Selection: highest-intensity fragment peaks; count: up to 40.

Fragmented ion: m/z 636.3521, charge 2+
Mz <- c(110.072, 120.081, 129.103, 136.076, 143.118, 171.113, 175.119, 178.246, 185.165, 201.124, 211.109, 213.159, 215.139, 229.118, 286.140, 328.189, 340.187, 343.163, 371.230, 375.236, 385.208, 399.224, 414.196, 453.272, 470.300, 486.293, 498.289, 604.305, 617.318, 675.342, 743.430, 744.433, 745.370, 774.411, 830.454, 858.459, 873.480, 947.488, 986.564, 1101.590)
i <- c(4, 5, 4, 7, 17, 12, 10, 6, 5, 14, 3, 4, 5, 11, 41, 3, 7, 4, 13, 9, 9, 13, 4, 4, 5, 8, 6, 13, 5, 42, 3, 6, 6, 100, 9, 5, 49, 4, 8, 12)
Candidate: GLDLVVANDVTR (secure)
Mods: none
Calculated monoisotopic mass: 1270.6881 Da
Matched intensity: 78%
Cleavages seen: 8 of 11
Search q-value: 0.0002
Species: Moorella thermoacetica
Fragment annotation:
143.118,a2
171.113,b2
175.119,y1
185.165,int(LV-CO)
201.124,int(VT)
213.159,int(LV)
229.118,int(LD)
286.140,b3
328.189,int(DLV)
371.230,a4
375.236,y3
399.224,b4
470.300,a5
498.289,b5
604.305,y5
675.342,y6
774.411,y7
873.480,y8
986.564,y9
1101.590,y10

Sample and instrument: The sample comes from Moorella thermoacetica ATCC 39073. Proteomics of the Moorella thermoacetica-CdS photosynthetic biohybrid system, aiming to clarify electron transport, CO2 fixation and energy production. Conditions of this sample: strain: ATCC 39073. Digested with trypsin. For these measurements the instrument was Orbitrap Fusion Lumos and fragmentation was done by HCD.